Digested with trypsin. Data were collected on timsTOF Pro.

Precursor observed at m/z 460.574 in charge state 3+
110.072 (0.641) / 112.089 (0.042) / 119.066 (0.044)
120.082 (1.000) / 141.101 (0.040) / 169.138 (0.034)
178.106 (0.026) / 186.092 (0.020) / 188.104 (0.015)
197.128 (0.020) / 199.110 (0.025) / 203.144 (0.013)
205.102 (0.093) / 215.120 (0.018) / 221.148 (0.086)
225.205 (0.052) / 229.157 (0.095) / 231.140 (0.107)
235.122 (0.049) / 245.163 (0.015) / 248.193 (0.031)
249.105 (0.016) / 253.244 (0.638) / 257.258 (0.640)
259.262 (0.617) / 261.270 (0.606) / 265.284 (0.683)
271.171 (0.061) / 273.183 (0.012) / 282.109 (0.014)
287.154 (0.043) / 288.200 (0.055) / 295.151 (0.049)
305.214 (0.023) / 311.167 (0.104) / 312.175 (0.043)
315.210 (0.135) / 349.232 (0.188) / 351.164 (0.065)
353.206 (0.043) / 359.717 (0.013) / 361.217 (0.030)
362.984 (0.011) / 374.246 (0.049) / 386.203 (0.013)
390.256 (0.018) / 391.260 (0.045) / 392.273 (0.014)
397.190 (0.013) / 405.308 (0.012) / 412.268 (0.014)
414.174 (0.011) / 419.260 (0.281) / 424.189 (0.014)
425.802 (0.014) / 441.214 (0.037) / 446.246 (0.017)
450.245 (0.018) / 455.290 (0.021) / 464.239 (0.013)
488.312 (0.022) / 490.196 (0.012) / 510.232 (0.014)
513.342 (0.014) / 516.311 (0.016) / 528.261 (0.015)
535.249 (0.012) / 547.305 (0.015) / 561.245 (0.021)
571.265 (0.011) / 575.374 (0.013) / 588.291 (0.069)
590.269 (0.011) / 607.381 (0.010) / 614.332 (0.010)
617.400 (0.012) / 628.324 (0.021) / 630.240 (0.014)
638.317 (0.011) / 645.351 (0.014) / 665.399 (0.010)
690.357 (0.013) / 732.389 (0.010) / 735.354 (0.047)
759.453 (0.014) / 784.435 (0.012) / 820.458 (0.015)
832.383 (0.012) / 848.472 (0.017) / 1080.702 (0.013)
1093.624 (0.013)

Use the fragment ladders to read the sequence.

With m/z 460.574 and charge 3+, the precursor has a neutral mass of 1378.700 Da.

y series, reading in from the C-terminus, initial value water plus a proton (19.018):
y2 312.175: +293.157 = a gap (could be H + R, in either order)
y3 441.214: +129.039 = E
y4 588.291: +147.077 = F
y5 735.354: +147.063 = F
Last y -> MH+ (whole peptide): 644.35 = an unresolved gap

In the b series, reading runs from the N-terminus and begins at a proton (1.007):
b1 419.260: +418.253 = N with the terminal +304.21
b2 516.311: +97.051 = P
b3 645.351: +129.040 = E

These singly charged ions give only part of the sequence: (+304.21)-NPEFFE[293.157].

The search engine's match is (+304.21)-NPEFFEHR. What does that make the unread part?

293.157: HR, 293.160 by calculation
Calculated mass 1378.695 Da; observed 1378.700 Da.

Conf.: almost certain, 99%
What each peak is: 110.072 imm. H, 120.082 imm. F, 295.151 y2-NH3, 305.214 cleaved tag, 312.175 y2, 391.260 a1, 414.174 int FEH, 419.260 b1, 424.189 y3-NH3, 441.214 y3, 488.312 a2, 516.311 b2, 561.245 int FFEH, 571.265 y4-NH3, 588.291 y4, 628.324 b3-NH3, 645.351 b3, 690.357 precursor++, 735.354 y5